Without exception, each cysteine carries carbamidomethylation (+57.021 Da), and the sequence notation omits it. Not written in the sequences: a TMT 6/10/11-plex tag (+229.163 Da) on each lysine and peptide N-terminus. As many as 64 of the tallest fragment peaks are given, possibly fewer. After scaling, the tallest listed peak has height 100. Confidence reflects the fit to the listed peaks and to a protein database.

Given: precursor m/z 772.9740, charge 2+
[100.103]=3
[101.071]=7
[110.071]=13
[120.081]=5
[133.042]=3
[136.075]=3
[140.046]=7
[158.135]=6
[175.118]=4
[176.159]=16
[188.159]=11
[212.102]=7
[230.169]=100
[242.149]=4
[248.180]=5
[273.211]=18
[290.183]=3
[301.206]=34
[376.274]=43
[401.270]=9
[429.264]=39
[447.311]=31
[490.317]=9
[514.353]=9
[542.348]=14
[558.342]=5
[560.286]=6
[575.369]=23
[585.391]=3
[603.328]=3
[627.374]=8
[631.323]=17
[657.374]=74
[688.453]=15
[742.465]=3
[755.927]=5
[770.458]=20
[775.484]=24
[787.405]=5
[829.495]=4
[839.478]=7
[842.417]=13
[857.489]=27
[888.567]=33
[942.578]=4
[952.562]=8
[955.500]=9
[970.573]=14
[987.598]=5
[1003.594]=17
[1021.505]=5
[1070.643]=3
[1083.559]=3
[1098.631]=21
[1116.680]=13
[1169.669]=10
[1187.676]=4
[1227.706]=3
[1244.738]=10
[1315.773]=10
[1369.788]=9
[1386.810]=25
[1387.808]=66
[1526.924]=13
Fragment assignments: whole tag (230.169), b4 (657.374), y1 (376.274), b2 (429.264), b1 (301.206), y6 (888.567), y2 (447.311), b6 (857.489), y5 (775.484), y3 (575.369), b8 (1098.631), b5 (770.458), a1 (273.211), y7 (1003.594), y4 (688.453), b7 (970.573), b3 (542.348), y8 (1116.680), y9 (1244.738), b9 (1169.669), a3 (514.353), a2 (401.270), b7-H2O (952.562), Q immonium (101.071), b6-H2O (839.478), y3-NH3 (558.342), internal-QL (242.149), a6 (829.495), a7 (942.578), a8 (1070.643), y9-NH3 (1227.706), a5 (742.465)
Interpretation: AQLDLSLQAK - 99%
Mass error: -0.3 ppm | Intensity explained: 68% | Cleavages seen: 9 of 9 | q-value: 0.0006 | Protein: Spectrin beta chain (NEMVEDRAFT_v1g165235, A7S1C0) | Location: 1566-1575 | Organism: Nematostella vectensis | Precursor neutral mass: 1543.933 Da | Residues whose order the peaks leave open: none

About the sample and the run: Sample species: Nematostella vectensis. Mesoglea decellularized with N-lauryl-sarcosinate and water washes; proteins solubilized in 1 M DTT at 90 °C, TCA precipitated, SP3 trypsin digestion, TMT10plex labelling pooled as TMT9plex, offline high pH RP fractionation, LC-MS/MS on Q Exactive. Experimental condition: material: decellularized mesoglea (extracellular matrix). Digest: trypsin. Spectra were acquired on Q Exactive.